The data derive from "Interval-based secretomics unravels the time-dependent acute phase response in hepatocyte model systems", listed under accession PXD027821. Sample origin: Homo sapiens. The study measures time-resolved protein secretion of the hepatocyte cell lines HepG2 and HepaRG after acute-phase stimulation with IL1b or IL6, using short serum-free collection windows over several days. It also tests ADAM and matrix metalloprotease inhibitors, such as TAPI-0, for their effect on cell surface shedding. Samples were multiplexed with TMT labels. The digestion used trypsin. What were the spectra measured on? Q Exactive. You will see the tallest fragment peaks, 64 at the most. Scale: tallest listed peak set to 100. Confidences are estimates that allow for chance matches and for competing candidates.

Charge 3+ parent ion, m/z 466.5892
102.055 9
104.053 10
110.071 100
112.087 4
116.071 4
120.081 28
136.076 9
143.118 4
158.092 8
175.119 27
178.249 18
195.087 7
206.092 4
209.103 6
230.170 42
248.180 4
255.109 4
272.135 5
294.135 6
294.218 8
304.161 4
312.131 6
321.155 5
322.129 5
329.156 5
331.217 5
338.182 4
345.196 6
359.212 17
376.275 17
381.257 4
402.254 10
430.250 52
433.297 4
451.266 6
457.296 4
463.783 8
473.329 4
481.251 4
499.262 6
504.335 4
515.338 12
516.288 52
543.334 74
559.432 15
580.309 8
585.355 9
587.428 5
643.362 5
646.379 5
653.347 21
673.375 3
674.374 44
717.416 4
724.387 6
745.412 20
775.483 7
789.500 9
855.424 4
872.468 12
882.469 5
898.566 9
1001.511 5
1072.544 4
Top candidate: (+229.16)-EALMAHGLGNR [0.99]
Calculated mass: 1396.7448 Da; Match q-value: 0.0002; Protein's organism: Homo sapiens; Observed mass: 1396.746 Da
Assignments: 102.06 E immonium, 104.05 M immonium, 110.07 H immonium, 112.09 R-NH3 immonium, 158.09 y1-NH3, 175.12 y1, 195.09 int HG, 209.10 int AH, 230.17 tag ion, 272.14 y2-NH3, 329.16 y3-NH3, 331.22 a1, 359.21 b1, 402.25 a2, 430.25 b2, 499.26 y5-NH3, 515.34 a3, 516.29 y5, 543.33 b3, 646.38 a4, 653.35 y6, 674.37 b4, 717.42 a5, 724.39 y7, 745.41 b5, 855.42 y8, 882.47 b6